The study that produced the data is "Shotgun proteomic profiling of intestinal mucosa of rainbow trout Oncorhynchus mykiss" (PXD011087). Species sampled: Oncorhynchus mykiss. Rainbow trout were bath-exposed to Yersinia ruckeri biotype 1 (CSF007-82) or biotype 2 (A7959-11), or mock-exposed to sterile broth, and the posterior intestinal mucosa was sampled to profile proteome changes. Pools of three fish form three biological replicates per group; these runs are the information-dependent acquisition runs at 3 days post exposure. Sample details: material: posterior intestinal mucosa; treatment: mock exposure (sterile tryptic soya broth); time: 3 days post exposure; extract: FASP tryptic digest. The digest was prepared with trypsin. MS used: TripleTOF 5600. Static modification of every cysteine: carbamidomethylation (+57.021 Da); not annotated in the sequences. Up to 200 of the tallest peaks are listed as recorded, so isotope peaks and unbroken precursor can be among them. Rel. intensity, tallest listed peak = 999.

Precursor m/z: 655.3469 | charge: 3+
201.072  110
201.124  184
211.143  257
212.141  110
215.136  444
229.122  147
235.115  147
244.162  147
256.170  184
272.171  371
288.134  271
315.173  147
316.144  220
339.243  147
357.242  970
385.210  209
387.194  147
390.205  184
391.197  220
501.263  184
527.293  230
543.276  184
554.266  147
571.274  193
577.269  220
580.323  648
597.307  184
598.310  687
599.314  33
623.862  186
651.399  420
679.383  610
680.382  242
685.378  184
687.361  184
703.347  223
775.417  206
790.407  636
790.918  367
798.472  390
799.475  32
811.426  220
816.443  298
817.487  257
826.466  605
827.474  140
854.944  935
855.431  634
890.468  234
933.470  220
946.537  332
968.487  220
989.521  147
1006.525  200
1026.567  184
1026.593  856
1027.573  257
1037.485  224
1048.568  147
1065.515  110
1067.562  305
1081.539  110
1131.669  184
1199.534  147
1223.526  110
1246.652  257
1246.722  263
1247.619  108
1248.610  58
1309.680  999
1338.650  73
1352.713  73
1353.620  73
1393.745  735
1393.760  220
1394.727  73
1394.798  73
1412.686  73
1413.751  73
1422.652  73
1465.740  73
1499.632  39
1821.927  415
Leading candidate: AAIEWFDGKEFQGKPLK (prob. 0.99)
Elemental formula: C93H138N22O25; Theoretical neutral mass: 1963.0203 Da; Error: -0.8 ppm; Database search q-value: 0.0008; Order not shown by the fragments: G8-K9, F11-Q12, G13-K14, P15-K17
Annotation:
357.242 → y3
817.487 → y7
946.537 → y8
1131.669 → y10
1246.652 → y11
1393.745 → y12
790.407 → y13^2
854.944 → y14^2
1821.927 → y15
256.170 → b3
385.210 → b4
1422.652 → b12